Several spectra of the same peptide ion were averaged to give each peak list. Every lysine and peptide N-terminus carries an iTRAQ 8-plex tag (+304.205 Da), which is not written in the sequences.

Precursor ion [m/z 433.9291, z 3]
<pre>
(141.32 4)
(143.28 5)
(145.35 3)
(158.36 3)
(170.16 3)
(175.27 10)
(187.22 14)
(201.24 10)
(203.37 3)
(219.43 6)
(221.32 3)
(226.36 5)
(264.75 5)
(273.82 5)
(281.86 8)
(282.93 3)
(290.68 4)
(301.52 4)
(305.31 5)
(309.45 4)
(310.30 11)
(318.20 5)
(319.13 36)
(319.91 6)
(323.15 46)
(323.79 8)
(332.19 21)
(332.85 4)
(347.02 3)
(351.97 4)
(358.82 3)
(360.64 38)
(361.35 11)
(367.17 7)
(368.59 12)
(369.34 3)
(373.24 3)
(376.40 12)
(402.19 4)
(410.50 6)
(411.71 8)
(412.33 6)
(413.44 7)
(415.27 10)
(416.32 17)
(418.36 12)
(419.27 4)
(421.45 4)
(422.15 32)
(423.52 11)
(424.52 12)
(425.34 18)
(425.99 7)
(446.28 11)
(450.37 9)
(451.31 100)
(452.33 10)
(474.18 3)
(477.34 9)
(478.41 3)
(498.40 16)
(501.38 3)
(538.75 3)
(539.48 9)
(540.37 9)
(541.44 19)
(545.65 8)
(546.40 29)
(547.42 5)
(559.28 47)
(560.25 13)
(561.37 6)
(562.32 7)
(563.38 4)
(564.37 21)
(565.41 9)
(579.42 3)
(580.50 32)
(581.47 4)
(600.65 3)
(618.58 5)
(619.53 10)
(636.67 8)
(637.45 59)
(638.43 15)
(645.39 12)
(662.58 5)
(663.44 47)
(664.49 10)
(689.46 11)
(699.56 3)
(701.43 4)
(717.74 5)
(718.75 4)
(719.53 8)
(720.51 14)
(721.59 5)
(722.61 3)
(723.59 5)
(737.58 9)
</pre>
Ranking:
1. ATSVGEK: 0.99
Modified residues: only the fixed ones; Calculated mass: 1298.7655 Da; Backbone bonds with an ion: 6 of 6; Order not fixed by the main ion series: none
Ion assignments: 332.19: b4²⁺, 360.64: b5²⁺, 376.40: b1, 412.33: y5²⁺, 416.32: b6-H2O²⁺, 425.34: b6²⁺, 451.31: y1, 452.33: y1+i, 477.34: b2, 478.41: b2+i, 546.40: b3-H2O, 547.42: b3-H2O+i, 564.37: b3, 565.41: b3+i, 580.50: y2, 581.47: y2+i, 637.45: y3, 638.43: y3+i, 663.44: b4, 664.49: b4+i, 720.51: b5, 721.59: b5+i

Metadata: organism=Arabidopsis thaliana. For these spectra the fragmentation method was CID. Fragment masses are of low resolution, good to about 0.5 m/z.